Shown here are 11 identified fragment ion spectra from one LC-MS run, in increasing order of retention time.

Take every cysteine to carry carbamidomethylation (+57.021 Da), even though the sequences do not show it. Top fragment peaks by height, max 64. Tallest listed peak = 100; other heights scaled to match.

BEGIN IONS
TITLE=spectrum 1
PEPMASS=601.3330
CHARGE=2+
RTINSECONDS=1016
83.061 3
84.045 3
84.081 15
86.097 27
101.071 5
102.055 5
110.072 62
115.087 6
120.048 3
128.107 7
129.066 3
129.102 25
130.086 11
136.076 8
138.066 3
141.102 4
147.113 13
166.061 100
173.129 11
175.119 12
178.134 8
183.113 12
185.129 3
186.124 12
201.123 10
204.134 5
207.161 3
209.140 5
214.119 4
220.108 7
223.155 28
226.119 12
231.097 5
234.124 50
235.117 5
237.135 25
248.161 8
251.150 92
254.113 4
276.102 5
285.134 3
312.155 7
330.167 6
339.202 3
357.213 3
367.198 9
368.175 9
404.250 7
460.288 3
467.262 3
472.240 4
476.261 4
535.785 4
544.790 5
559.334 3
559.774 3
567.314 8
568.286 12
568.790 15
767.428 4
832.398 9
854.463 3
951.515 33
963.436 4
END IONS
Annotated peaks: {"b2+": 251.15, "H immonium": 110.07, "y9+": 951.52, "a2+": 223.16, "L/I immonium": 86.10, "y1-H2O+": 129.10, "K-NH3 immonium": 84.08, "y1+": 147.11, "internal-SI-H2O": 183.11, "internal-SI-CO": 173.13, "y1-NH3+": 130.09, "internal-SI": 201.12, "Y immonium": 136.08, "y2+": 248.16, "y5+": 567.31, "y4+": 404.25, "internal-HP": 235.12, "y10++": 544.79, "y7+": 767.43, "y9++": 476.26, "y10-H2O++": 535.79, "y8+": 854.46}
Rank 1: IHPSSIYGVTK
ID confidence: very strong, 99%
Not ruled out: nothing close
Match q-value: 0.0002 | Neutral mass: 1200.651 Da

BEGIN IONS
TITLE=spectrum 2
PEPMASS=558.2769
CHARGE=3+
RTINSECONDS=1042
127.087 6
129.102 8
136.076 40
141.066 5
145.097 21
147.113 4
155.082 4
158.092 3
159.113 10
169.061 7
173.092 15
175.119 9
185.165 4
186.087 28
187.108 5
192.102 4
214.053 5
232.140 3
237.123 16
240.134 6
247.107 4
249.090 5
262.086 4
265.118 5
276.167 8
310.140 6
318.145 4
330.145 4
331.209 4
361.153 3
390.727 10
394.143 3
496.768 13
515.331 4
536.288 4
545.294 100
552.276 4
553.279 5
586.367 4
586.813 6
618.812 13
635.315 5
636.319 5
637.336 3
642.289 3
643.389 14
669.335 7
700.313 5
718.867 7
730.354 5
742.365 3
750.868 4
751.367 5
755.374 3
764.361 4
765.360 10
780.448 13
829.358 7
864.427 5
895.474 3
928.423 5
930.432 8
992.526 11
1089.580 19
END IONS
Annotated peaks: {"y11++": 545.29, "Y immonium": 136.08, "a2+": 145.10, "y11+": 1089.58, "internal-TY-CO": 237.12, "b2+": 173.09, "y7+": 643.39, "y8+": 780.45, "y10++": 496.77, "y12++": 618.81, "y10+": 992.53, "y8++": 390.73, "y1+": 175.12, "y13++": 669.34, "y14-CH4SO++": 718.87, "y12-CH4SO++": 586.81, "internal-PPD": 310.14, "internal-TY": 265.12, "internal-TM(+15.99)": 249.09, "y14++ iso1": 751.37, "parent-H2O+++": 552.28, "y14++": 750.87, "internal-TY-H2O": 247.11, "y5+": 515.33, "y11-H2O++": 536.29, "b3-H2O+": 318.15, "y3+": 331.21, "y6+": 586.37, "b2-H2O+": 155.08, "y1-NH3+": 158.09, "y2+": 232.14, "y13-CH4SO++": 637.34, "y9+": 895.47}
Rank 1: ATYTM(+15.99)PPDHGAAIVGR
ID confidence: very strong, 99%
Not ruled out: nothing close
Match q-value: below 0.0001 | Neutral mass: 1671.809 Da

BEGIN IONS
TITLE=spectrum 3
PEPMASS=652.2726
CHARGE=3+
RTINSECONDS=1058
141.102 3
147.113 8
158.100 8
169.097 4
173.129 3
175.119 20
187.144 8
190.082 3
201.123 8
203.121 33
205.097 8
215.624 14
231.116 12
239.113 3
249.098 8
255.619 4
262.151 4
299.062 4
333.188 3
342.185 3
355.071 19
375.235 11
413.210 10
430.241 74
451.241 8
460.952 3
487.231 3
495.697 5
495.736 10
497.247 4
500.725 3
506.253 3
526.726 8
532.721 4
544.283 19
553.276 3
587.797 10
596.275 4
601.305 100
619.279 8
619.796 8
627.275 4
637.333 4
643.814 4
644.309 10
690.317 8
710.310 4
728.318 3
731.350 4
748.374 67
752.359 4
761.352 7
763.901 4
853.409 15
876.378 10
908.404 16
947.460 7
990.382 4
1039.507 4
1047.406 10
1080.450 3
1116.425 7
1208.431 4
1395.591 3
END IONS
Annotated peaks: {"y6+": 601.31, "y4+": 430.24, "y7+": 748.37, "a2+": 203.12, "y1+": 175.12, "y5+": 544.28, "y8+": 908.40, "y4++": 215.62, "b2+": 231.12, "y4-NH3+": 413.21, "b9+": 1047.41, "internal-FG": 205.10, "b8++": 495.70, "b5+": 627.28, "internal-PA": 169.10, "y7-NH3+": 731.35, "b8+": 990.38, "y2+": 262.15, "b6-H2O+": 710.31, "b6+": 728.32, "y3+": 333.19, "y10+": 1080.45, "internal-PA-CO": 141.10}
Rank 1: MVQHMTM(+15.99)DGCFGNPASR
ID confidence: very strong, 99%
Not ruled out: nothing close
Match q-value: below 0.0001 | Neutral mass: 1953.796 Da

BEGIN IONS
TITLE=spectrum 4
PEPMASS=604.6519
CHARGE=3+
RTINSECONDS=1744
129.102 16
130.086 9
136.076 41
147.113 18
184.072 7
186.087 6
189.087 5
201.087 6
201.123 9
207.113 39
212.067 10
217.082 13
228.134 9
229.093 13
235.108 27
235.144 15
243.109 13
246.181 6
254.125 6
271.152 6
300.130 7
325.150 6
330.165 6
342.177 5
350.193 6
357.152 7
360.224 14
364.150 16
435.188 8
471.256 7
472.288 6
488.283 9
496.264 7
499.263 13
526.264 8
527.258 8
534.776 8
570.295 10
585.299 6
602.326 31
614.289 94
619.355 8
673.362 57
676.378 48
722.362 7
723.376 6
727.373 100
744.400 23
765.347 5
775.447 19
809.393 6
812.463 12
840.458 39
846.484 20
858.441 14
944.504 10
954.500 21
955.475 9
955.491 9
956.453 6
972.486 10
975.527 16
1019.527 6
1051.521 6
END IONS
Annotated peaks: {"b6+": 727.37, "b5+": 614.29, "y6+": 673.36, "b7+": 840.46, "y5+": 602.33, "y7+": 744.40, "b8+": 954.50, "y1+": 147.11, "y1-H2O+": 129.10, "y8+": 858.44, "y3+": 360.22, "b4+": 499.26, "internal-NN": 229.09, "internal-NQ": 243.11, "a7+": 812.46, "y9+": 972.49, "b10++": 570.30, "y1-NH3+": 130.09, "y4+": 488.28, "internal-LN": 228.13, "b9++": 534.78, "b9-NH3++": 526.26, "y4-NH3+": 471.26, "internal-NNA": 300.13, "internal-NQN": 357.15, "internal-NA": 186.09, "y5-NH3+": 585.30, "y2+": 246.18, "b9-NH3+": 1051.52, "b2-NH3+": 254.13, "b2+": 271.15, "internal-LNN": 342.18}
Rank 1: NRIDDLLNNAANQNVK
ID confidence: very strong, 99%
Not ruled out: nothing close
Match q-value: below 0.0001 | Neutral mass: 1810.934 Da

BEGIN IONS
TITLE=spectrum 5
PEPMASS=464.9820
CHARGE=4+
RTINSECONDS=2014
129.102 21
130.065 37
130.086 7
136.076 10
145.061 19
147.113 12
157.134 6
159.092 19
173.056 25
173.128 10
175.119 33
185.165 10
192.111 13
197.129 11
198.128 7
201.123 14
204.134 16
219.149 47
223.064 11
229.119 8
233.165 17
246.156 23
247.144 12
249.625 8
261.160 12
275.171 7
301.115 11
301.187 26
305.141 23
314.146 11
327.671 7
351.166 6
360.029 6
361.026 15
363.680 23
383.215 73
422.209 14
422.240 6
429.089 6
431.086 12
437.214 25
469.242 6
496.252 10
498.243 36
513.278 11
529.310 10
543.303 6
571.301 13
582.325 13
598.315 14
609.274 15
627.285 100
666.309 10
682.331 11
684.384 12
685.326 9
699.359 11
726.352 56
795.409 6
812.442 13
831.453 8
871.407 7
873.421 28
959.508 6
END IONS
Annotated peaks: {"y5+": 627.29, "y3+": 383.22, "y6+": 726.35, "internal-FV-CO": 219.15, "y4+": 498.24, "y1+": 175.12, "y7+": 873.42, "y7++": 437.21, "b2+": 173.06, "y6++": 363.68, "y5-H2O++": 305.14, "y2+": 246.16, "W immonium": 159.09, "a2+": 145.06, "internal-LF-CO": 233.17, "y5-H2O+": 609.27, "internal-VE-CO": 201.12, "y3++": 192.11, "internal-IRDW": 571.30, "internal-FV": 247.14, "internal-LF": 261.16, "y5++": 314.15, "internal-DQIR": 513.28, "b3+": 301.12, "b6+": 685.33, "y4++": 249.63, "internal-VE": 229.12, "b7+": 871.41}
Rank 1: GDQIRDWLFVEDHAR
ID confidence: very strong, 99%
Not ruled out: nothing close
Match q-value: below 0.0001 | Neutral mass: 1855.899 Da
Likely interfering peptide: KPQDLFDEFAGK (3+), giving y1+ 147.11, y2+ 204.13, y3+ 275.17, y4+ 422.24, b4+ 469.24, b5+ 582.33, y6+ 666.31

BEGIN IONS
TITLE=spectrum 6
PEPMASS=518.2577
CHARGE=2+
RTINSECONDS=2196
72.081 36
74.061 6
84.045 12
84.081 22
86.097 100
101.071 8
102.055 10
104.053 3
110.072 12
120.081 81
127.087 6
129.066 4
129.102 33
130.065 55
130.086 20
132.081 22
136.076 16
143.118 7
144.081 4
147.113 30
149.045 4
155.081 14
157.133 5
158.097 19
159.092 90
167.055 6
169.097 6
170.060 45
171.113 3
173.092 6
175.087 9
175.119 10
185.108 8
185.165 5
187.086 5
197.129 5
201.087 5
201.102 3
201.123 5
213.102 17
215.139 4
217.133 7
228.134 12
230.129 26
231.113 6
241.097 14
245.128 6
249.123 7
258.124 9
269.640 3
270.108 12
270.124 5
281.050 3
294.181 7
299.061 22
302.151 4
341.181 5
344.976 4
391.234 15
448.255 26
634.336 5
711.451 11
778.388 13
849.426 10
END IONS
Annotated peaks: {"W immonium": 159.09, "F immonium": 120.08, "y1-H2O+": 129.10, "y1+": 147.11, "y4+": 448.26, "a2+": 230.13, "K-NH3 immonium": 84.08, "y1-NH3+": 130.09, "y3+": 391.23, "y7+": 778.39, "y8+": 849.43, "b2+": 258.12, "y2+": 294.18, "y5+": 634.34, "internal-GPF": 302.15}
Rank 1: WAGSWGPFK
ID confidence: very strong, 99%
Not ruled out: nothing close
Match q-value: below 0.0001 | Neutral mass: 1034.501 Da

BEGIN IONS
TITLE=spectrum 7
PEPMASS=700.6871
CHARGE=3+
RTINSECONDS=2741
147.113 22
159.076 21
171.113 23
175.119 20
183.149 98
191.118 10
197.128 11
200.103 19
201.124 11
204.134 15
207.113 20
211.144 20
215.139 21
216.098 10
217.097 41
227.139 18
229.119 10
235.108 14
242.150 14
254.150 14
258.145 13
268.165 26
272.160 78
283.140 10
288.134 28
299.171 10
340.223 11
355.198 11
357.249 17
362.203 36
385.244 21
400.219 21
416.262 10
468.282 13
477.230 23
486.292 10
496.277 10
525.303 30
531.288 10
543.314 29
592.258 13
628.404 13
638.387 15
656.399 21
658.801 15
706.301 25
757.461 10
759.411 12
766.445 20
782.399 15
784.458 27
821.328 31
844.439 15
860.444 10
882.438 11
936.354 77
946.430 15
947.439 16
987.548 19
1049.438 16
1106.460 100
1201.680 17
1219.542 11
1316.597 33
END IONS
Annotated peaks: {"y10+": 1106.46, "internal-PI-CO": 183.15, "b3+": 272.16, "y8+": 936.35, "y3+": 362.20, "y12+": 1316.60, "y7+": 821.33, "b6-H2O+": 525.30, "b6+": 543.31, "b8+": 784.46, "internal-PIG": 268.17, "y6+": 706.30, "internal-GL": 171.11, "y4+": 477.23, "y1+": 147.11, "internal-LT": 215.14, "internal-TGIQ": 400.22, "b2+": 159.08, "b7+": 656.40, "b4+": 385.24, "b8-H2O+": 766.45, "internal-PI": 211.14, "a4+": 357.25, "y9+": 1049.44, "y12++": 658.80, "b7-H2O+": 638.39, "b3-H2O+": 254.15, "internal-IQ": 242.15, "b5-H2O+": 468.28, "a7+": 628.40, "y5+": 592.26, "y2-NH3+": 258.15, "y11+": 1219.54, "internal-ID-CO": 201.12, "internal-LT-H2O": 197.13, "internal-GIQ": 299.17, "internal-SQ": 216.10, "b5+": 486.29, "internal-PIGID": 496.28, "internal-ID": 229.12}
Rank 1: TGLLTGIQPIGIDDNDDSQK
ID confidence: very strong, 99%
Not ruled out: nothing close
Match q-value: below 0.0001 | Neutral mass: 2099.039 Da

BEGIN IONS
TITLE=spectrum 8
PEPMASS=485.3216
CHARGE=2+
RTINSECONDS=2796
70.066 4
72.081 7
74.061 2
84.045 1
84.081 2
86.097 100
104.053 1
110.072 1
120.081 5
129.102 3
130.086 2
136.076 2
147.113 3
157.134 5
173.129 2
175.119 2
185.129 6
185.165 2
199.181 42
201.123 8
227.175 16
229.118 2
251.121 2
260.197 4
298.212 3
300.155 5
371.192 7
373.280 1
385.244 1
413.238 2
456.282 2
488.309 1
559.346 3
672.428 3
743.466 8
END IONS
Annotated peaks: {"L/I immonium": 86.10, "a2+": 199.18, "b2+": 227.18, "internal-DI-CO": 201.12, "y7+": 743.47, "internal-ALAD": 371.19, "internal-LA": 185.13, "internal-LAD": 300.16, "internal-LA-CO": 157.13, "y2+": 260.20, "y1-H2O+": 129.10, "y1+": 147.11, "b3+": 298.21, "y5+": 559.35, "y6+": 672.43, "K-NH3 immonium": 84.08, "internal-LADI": 413.24, "y1-NH3+": 130.09, "internal-DI": 229.12, "y3+": 373.28, "y4+": 488.31}
Rank 1: LLALADIIK
ID confidence: very strong, 99%
Not ruled out: nothing close
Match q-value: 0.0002 | Neutral mass: 968.629 Da

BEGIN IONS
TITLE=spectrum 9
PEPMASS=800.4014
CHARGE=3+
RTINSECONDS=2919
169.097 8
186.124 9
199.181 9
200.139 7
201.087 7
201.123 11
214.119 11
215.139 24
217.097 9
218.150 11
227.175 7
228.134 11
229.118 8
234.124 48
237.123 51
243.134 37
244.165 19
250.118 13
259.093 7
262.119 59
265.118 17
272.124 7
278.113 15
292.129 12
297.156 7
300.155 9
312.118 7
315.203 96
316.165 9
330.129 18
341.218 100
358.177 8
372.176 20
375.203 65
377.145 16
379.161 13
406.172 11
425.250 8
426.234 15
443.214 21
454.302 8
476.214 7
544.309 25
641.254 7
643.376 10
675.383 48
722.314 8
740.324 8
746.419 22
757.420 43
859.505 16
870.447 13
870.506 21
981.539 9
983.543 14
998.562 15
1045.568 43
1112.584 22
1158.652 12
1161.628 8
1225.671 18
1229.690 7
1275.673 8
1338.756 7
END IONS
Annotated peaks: {"y3+": 315.20, "a2+": 237.12, "y7+": 757.42, "y5+": 544.31, "y8+": 870.51, "b2+": 265.12, "internal-NFD": 377.15, "y4-NH3+": 426.23, "y9+": 998.56, "b3+": 379.16, "y2+": 218.15, "internal-NYQ": 406.17, "y2-NH3+": 201.12, "y6+": 643.38, "y9-NH3+": 981.54, "b6-H2O+": 722.31, "y11+": 1275.67, "y10+": 1161.63, "y4-H2O+": 425.25, "b6+": 740.32, "internal-DGV": 272.12, "y2-H2O+": 200.14, "b5+": 641.25, "internal-QPA": 297.16, "internal-NFDV": 476.21}
Rank 1: TYNFDVIDGVNYQINVTQPAK
ID confidence: very strong, 99%
Not ruled out: nothing close
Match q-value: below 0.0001 | Neutral mass: 2398.182 Da
Likely interfering peptide: IEEALGELAPFNGLK (2+), giving b2+ 243.13, b3+ 372.18, b4+ 443.21, y6+ 675.38, y7+ 746.42, y8+ 859.51, y10+ 1045.57, y11+ 1158.65, y12+ 1229.69

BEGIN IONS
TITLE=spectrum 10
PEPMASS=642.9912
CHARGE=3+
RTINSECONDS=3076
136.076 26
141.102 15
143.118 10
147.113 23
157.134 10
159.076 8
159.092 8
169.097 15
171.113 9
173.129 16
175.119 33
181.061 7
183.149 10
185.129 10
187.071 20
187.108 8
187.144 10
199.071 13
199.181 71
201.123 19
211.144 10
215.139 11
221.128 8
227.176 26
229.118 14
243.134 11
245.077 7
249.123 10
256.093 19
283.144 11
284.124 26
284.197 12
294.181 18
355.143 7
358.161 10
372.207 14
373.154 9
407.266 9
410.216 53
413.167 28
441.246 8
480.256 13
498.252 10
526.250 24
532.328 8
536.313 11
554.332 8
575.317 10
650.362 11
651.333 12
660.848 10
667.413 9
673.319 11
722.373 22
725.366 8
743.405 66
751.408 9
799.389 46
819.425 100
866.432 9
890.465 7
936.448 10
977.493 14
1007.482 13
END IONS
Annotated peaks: {"y7+": 819.43, "a2+": 199.18, "y7++": 410.22, "internal-PADE": 413.17, "b2+": 227.18, "internal-PAD": 284.12, "internal-PADEL": 526.25, "y1+": 147.11, "y6+": 722.37, "y2+": 294.18, "y9+": 977.49, "b3+": 284.20, "y5+": 651.33, "y4+": 536.31, "internal-PADELF": 673.32, "internal-DEL": 358.16, "y3+": 407.27, "y8+": 890.47}
Rank 1: IIGMTTFGESAPADELFK
ID confidence: very strong, 99%
Not ruled out: nothing close
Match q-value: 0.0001 | Neutral mass: 1925.952 Da

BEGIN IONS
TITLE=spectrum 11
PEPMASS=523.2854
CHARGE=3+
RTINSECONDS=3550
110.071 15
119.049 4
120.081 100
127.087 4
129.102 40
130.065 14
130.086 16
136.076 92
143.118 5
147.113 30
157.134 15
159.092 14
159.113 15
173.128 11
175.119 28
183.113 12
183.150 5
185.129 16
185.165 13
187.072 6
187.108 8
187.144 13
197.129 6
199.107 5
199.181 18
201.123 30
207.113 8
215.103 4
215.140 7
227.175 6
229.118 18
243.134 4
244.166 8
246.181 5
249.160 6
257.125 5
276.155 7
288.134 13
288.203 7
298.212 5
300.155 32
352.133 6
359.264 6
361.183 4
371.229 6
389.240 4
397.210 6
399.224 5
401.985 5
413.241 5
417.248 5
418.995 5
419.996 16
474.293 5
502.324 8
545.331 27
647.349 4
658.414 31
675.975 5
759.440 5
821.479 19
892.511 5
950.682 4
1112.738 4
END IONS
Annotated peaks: {"F immonium": 120.08, "Y immonium": 136.08, "y1-H2O+": 129.10, "internal-LAD": 300.16, "y6+": 658.41, "y1+": 147.11, "a2+": 201.12, "y5+": 545.33, "y7+": 821.48, "b2+": 229.12, "y1-NH3+": 130.09, "internal-LA": 185.13, "internal-SV-CO": 159.11, "internal-LA-CO": 157.13, "internal-SV": 187.11, "b4-H2O+": 397.21, "y3+": 359.26, "internal-AD": 187.07, "internal-ADLV": 399.22, "internal-LADL": 413.24, "y2+": 246.18, "y4+": 474.29, "y8+": 892.51}
Rank 1: LDSVGGFAYLADLVK
ID confidence: very strong, 99%
Not ruled out: nothing close
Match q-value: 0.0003 | Neutral mass: 1566.834 Da

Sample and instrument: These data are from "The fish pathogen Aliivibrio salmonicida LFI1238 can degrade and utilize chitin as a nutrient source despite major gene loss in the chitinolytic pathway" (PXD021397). The sample was obtained from Aliivibrio salmonicida LFI1238. The study tests whether the fish pathogen Aliivibrio salmonicida LFI1238 can degrade and use chitin despite gene decay in its chitinolytic pathway. Proteomics was done on cultures grown on beta-chitin as the sole carbon source, split into supernatant, cell pellet and substrate-bound fractions, to detect the chitinase and lytic polysaccharide monooxygenases. Sample conditions: strain: LFI1238; medium: minimal medium with 1% beta-chitin as sole carbon source; time: mid-exponential phase. Peptides were generated by digestion with trypsin. Setup: Q Exactive, HCD.